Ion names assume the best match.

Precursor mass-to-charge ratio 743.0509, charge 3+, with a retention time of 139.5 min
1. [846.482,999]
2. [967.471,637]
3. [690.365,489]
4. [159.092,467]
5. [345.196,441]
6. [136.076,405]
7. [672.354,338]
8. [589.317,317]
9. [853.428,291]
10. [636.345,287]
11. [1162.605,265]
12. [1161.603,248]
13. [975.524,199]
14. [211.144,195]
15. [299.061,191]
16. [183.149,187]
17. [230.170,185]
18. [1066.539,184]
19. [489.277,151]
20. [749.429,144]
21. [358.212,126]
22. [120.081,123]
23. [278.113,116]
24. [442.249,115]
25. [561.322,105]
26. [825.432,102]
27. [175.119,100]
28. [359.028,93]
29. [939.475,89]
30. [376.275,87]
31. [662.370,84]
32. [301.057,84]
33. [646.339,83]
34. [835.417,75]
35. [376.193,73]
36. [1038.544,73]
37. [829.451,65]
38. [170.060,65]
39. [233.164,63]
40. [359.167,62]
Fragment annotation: 175.119 is y1 +R, 376.193 is y3 +NS, 489.277 is y4 +L, 636.345 is y5 +F, 749.429 is y6 +L, 846.482 is y7 +P, 975.524 is y8 +E, 1161.603 is y9 +W, 345.196 is b1 +(+229.16)-D, 442.249 is b2 +P, 589.317 is b3 +F, 690.365 is b4 +T, 853.428 is b5 +Y, 967.471 is b6 +N, 1066.539 is b7 +V, 359.167 is y3-NH3, 829.451 is y7-NH3, 672.354 is b4-H2O, 835.417 is b5-H2O, 561.322 is a3, 662.370 is a4, 825.432 is a5, 939.475 is a6, 1038.544 is a7, 183.149 is PL-CO internal, 211.144 is PL internal, 278.113 is YN internal, 358.212 is PLF internal, 120.081 is immonium F, 136.076 is immonium Y, 159.092 is immonium W, 230.170 is tag ion, 1162.605 is y9 isotope
Call: (+229.16)-DPFTYNVWEPLFLNSR
Estimated probability: 99%
Alternative assignments: -
Modifications: a TMT 6/10/11-plex tag on the N-terminus; Chemical formula: C103[13C]4H152N23[15N]O28; Calculated monoisotopic mass: 2226.1312 Da; Error: -0.2 ppm; Bond coverage: 14 of 15; Measured neutral mass: 2226.131 Da; Residues whose order the peaks leave open: N14-S15

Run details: Origin (species): Drosophila melanogaster. Sample conditions: run type: fraction series; strain: w1118; material: thorax (skeletal muscle), male; mixed conditions: age 1 week and 8 weeks; fraction: 8. The peptides come from proteins digested with trypsin. MS instrument: Orbitrap Fusion | fragmentation: HCD.